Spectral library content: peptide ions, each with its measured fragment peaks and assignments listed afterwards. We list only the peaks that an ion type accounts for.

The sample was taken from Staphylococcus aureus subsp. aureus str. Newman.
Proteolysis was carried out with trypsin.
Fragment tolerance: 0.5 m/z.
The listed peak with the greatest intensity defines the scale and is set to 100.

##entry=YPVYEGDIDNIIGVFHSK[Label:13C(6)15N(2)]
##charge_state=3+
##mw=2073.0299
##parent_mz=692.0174
360.3 -> 4 b3 / 398.4 -> 13 y7++
508.4 -> 5 y4-H2O / 511.8 -> 6 y9++
526.4 -> 15 y4 / 583.8 -> 5 b10++
625.3 -> 12 y5 / 637.9 -> 37 y17+++
640.5 -> 21 b11++ / 674.5 -> 16 y12-H2O++
682.5 -> 100 y6 / 776.6 -> 19 y14++
795.6 -> 75 y7 / 796.6 -> 17 y7 isotope
858.2 -> 42 y15++ / 907.8 -> 33 y16++
937.4 -> 15 b8 / 938.4 -> 8 b8 isotope
956.4 -> 16 y17++ / 1052.6 -> 11 b9
1053.7 -> 5 b9 isotope / 1166.6 -> 42 b10
1167.7 -> 21 b10 isotope / 1279.6 -> 20 b11
1280.7 -> 12 b11 isotope
Match probability: 0.99

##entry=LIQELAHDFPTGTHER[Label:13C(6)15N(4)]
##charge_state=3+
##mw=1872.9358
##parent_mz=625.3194
199.2 -> 6 a2 / 227.2 -> 4 b2
355.4 -> 3 b3 / 404.2 -> 16 y7++
451.3 -> 3 y3 / 468.9 -> 13 y8-H2O++
477.9 -> 15 y8++ / 550.1 -> 16 y14+++
552.4 -> 4 y4 / 587.8 -> 11 y15+++
603.9 -> 15 y10++ / 609.4 -> 9 y5
639.3 -> 5 y11++ / 686.9 -> 2 y12-H2O++
696.0 -> 17 y12++ / 710.4 -> 9 y6
751.6 -> 13 y13-H2O++ / 760.6 -> 31 y13++
824.6 -> 100 y14++ / 845.5 -> 4 b15++
881.2 -> 9 y15++ / 920.6 -> 16 b8
921.7 -> 4 b8 isotope / 954.6 -> 5 y8
1067.7 -> 15 b9 / 1068.7 -> 6 b9 isotope
1069.6 -> 2 y9
Match probability: 0.99

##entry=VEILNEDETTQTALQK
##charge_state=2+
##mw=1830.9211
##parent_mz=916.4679
342.2 -> 25 b3 / 388.3 -> 21 y3
455.4 -> 14 b4 / 459.4 -> 20 y4
560.3 -> 41 y5 / 681.4 -> 23 b6-NH3
688.6 -> 38 y6 / 698.5 -> 32 b6
737.1 -> 19 y13-H2O++ / 789.6 -> 44 y7
802.4 -> 61 y14++ / 813.5 -> 25 b7
872.6 -> 24 y8-H2O / 890.5 -> 70 y8
891.7 -> 29 y8 isotope / 942.7 -> 13 b8
1019.8 -> 32 y9 / 1020.7 -> 17 y9 isotope
1134.7 -> 100 y10 / 1135.7 -> 59 y10 isotope
1263.8 -> 51 y11 / 1264.8 -> 29 y11 isotope
1272.7 -> 26 b11 / 1273.8 -> 15 b11 isotope
1359.8 -> 14 y12-H2O / 1373.8 -> 21 b12
1377.8 -> 58 y12 / 1378.8 -> 52 y12 isotope
1444.8 -> 11 b13 / 1490.9 -> 16 y13
Match probability: 0.99

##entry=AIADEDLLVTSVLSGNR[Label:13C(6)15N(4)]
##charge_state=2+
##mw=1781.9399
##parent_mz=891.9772
356.2 -> 10 y3 / 443.3 -> 33 y4
556.4 -> 27 y5 / 597.3 -> 4 b6-H2O
615.4 -> 9 b6 / 637.4 -> 4 y6-H2O
655.5 -> 21 y6 / 700.5 -> 6 a7
710.4 -> 11 b7-H2O / 728.4 -> 26 b7
742.5 -> 52 y7 / 823.6 -> 9 b8-H2O
841.5 -> 40 b8 / 842.5 -> 11 b8 isotope
843.6 -> 100 y8 / 924.6 -> 6 y9-H2O
940.5 -> 39 b9 / 942.6 -> 81 y9
1023.5 -> 13 b10-H2O / 1037.8 -> 3 y10-H2O
1041.6 -> 33 b10 / 1055.6 -> 45 y10
1110.6 -> 6 b11-H2O / 1128.7 -> 7 b11
1168.8 -> 12 y11 / 1209.6 -> 24 b12-H2O
1227.7 -> 10 b12 / 1283.8 -> 4 y12
1322.8 -> 7 b13-H2O / 1340.9 -> 27 b13
1409.8 -> 6 b14-H2O / 1427.8 -> 17 b14
1528.0 -> 3 y14
Match probability: 0.99

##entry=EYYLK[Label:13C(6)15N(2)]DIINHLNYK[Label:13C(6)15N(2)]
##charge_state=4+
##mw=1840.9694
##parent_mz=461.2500
341.7 -> 11 y5++ or y8+++ / 398.7 -> 17 y6++
425.2 -> 100 y10+++ / 438.1 -> 19 b3-H2O
455.1 -> 11 y7++ / 511.9 -> 22 y8++
517.4 -> 67 y12+++ / 551.3 -> 12 b4-H2O
569.4 -> 37 y9++ / 637.4 -> 4 y10++
682.5 -> 19 y5 / 802.4 -> 18 b6-H2O
803.3 -> 2 b6-H2O isotope
Match probability: 0.99

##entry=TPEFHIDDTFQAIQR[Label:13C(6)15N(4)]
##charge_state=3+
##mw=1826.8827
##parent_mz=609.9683
185.3 -> 6 y1 / 313.3 -> 20 y2
363.2 -> 9 b6++ / 386.8 -> 15 y6++
421.1 -> 9 b7++ / 426.4 -> 57 y3
478.2 -> 31 b8++ / 497.4 -> 100 y4
519.8 -> 27 b9-H2O++ / 528.7 -> 31 b9++
625.5 -> 93 y5 / 657.5 -> 51 b11-H2O++
666.6 -> 64 b11++ / 692.9 -> 33 b12-H2O++
701.9 -> 43 b12++ / 815.4 -> 39 y13++
864.2 -> 29 y14++ / 955.6 -> 16 b8
988.6 -> 13 y8 / 1038.6 -> 11 b9-H2O
1056.6 -> 19 b9 / 1057.6 -> 8 b9 isotope
1185.7 -> 6 b10-H2O / 1203.6 -> 12 b10
Match probability: 0.99